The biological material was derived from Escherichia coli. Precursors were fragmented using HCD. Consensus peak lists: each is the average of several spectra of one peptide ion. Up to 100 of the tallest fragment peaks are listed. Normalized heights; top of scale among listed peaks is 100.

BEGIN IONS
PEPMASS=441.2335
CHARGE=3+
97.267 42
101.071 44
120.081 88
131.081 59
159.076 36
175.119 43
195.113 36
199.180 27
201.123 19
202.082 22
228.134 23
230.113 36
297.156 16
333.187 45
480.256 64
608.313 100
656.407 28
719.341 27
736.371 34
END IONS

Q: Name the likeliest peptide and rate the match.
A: SALNSLQGAFSAR [0.99]

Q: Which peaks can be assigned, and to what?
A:
  175.119 y1
  333.187 y3
  480.256 y4
  608.313 y6
  736.371 y7
  159.076 b2
  719.341 y7-NH3
  131.081 a2
  201.123 int SL
  202.082 int NS
  228.134 int LN
  101.071 imm Q
  120.081 imm F

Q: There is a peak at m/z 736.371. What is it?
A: For m/z 736.371, the assignment is y7: the last 7 residues (QGAFSAR), charge 1+.

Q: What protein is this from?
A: tRNA modification GTPase MnmE (mnmE, P25522), residues 143 to 155.